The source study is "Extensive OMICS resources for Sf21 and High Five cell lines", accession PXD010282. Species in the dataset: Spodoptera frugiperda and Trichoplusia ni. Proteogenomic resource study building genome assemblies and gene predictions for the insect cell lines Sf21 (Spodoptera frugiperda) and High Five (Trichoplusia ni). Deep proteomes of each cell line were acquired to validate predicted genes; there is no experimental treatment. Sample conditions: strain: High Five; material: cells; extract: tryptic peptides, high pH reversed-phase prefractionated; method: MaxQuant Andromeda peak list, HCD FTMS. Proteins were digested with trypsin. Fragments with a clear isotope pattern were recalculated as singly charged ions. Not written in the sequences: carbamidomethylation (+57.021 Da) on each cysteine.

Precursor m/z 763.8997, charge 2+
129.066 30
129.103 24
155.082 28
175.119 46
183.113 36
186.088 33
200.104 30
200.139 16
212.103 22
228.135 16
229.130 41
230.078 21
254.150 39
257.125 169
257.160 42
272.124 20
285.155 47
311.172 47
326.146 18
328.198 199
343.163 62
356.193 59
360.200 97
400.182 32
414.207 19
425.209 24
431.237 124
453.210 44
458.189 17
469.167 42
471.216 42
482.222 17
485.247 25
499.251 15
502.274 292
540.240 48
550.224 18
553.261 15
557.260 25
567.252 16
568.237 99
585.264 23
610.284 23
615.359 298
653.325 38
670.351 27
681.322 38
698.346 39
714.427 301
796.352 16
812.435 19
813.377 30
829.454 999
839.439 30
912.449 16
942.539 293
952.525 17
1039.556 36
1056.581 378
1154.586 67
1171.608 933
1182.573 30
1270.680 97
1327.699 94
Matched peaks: 175.119 is y1 | 360.200 is y3 | 431.237 is y4 | 502.274 is y5 | 615.359 is y6 | 714.427 is y7 | 829.454 is y8 | 942.539 is y9 | 1056.581 is y10 | 1171.608 is y11 | 1270.680 is y12 | 1327.699 is y13 | 129.066 is b2 | 200.104 is b3 | 257.125 is b4 | 356.193 is b5 | 471.216 is b6 | 585.264 is b7 | 698.346 is b8 | 813.377 is b9 | 912.449 is b10 | 414.207 is y4-NH3 | 485.247 is y5-NH3 | 812.435 is y8-NH3 | 1039.556 is y10-NH3 | 1154.586 is y11-NH3 | 453.210 is b6-H2O | 567.252 is b7-H2O | 568.237 is b7-NH3 | 681.322 is b8-NH3 | 796.352 is b9-NH3 | 229.130 is a4 | 328.198 is a5 | 670.351 is a8 | 186.088 is GQ internal | 200.139 is NI-CO internal | 228.135 is NI internal | 230.078 is DN internal | 272.124 is GVD internal | 285.155 is GAGV internal | 343.163 is DNI internal | 458.189 is DNID internal
Matches:
1) AGAGVDNIDVIAAGQR	99%
Chemical formula: C63H107N21O23
Intensity explained: 89%
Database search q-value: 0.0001
Source protein: D-3-phosphoglycerate dehydrogenase (LOC113496177, A0A7E5VS83)
Residues: 75-90
Taxon: Trichoplusia ni
Order taken from the database: A1-G2, G14-Q15